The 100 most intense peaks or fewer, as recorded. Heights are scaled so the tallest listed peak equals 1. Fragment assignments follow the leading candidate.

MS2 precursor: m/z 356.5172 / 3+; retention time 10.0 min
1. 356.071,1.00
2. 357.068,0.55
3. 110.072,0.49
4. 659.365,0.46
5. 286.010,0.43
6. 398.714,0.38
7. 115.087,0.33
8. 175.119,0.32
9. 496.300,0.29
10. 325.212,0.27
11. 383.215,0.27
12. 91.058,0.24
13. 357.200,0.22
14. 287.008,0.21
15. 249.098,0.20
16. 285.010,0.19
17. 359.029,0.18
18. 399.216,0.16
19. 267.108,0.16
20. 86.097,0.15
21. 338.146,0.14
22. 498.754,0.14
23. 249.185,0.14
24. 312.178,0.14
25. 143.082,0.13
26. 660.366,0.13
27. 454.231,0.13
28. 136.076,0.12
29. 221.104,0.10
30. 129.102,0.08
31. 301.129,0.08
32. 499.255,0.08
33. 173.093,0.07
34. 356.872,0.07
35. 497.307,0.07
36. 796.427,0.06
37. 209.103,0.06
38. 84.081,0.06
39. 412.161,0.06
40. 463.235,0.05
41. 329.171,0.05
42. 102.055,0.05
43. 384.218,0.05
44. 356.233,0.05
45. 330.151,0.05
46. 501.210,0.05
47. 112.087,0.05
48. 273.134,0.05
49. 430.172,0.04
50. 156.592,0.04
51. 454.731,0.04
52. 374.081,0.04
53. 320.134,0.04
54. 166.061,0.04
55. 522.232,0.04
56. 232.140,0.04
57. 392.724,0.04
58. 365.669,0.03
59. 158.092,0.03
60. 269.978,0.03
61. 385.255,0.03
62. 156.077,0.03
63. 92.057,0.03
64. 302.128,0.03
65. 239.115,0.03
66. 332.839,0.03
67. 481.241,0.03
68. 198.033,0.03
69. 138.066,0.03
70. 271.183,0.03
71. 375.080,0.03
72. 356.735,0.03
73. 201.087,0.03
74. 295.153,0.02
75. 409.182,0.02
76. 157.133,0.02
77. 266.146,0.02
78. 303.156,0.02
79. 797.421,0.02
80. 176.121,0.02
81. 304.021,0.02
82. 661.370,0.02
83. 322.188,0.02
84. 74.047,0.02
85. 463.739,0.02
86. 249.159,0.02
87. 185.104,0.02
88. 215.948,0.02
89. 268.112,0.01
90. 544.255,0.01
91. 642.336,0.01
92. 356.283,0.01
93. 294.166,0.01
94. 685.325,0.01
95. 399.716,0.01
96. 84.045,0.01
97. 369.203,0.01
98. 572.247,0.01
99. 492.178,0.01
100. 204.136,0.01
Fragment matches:
mz,ion
175.119,y1 +R
312.178,y2 +H
156.592,y2(2+)
383.215,y3 +A
496.300,y4 +L
659.365,y5 +Y
796.427,y6 +H
398.714,y6(2+)
266.146,y6(3+)
463.235,y7(2+) +E
498.754,y8(2+) +A
332.839,y8(3+)
143.082,b2 +AA
409.182,b4 +EH
572.247,b5 +Y
685.325,b6 +L
158.092,y1-NH3
294.166,y2-H2O
295.153,y2-NH3
642.336,y5-NH3
454.231,y7-H2O(2+)
115.087,a2
544.255,a5
173.093,int AE-CO
201.087,int AE
209.103,int AH
239.115,int EH-CO
249.098,int EH-H2O
267.108,int EH
273.134,int HY-CO
301.129,int HY
320.134,int AEH-H2O
322.188,int LAH
338.146,int AEH
412.161,int EHY-H2O
430.172,int EHY
501.210,int AEHY
84.045,imm. E-H2O
86.097,imm. L/I
102.055,imm. E
110.072,imm. H
112.087,imm. R-NH3
136.076,imm. Y
176.121,y1 iso1
268.112,int EH iso1
384.218,y3 iso1
399.216,y6(2+) iso1
399.716,y6(2+) iso2
454.731,y7-H2O(2+) iso1
463.739,y7(2+) iso1
497.307,y4 iso1
499.255,y8(2+) iso1
660.366,y5 iso1
661.370,y5 iso2
First choice: AAEHYLAHR (confidence 0.99)
Modifications: none | Theoretical neutral mass: 1066.5308 Da | Mass error: -1.0 ppm | Matched intensity: 54% | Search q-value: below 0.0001 | Measured neutral mass: 1066.530 Da

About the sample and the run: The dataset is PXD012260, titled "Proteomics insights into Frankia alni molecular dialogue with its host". Species of origin: Frankia alni ACN14a. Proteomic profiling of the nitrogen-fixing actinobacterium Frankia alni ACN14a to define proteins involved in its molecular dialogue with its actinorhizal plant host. Sample conditions: strain: ACN14a. Enzyme used for proteolysis: trypsin. Instrument for these spectra: Q Exactive.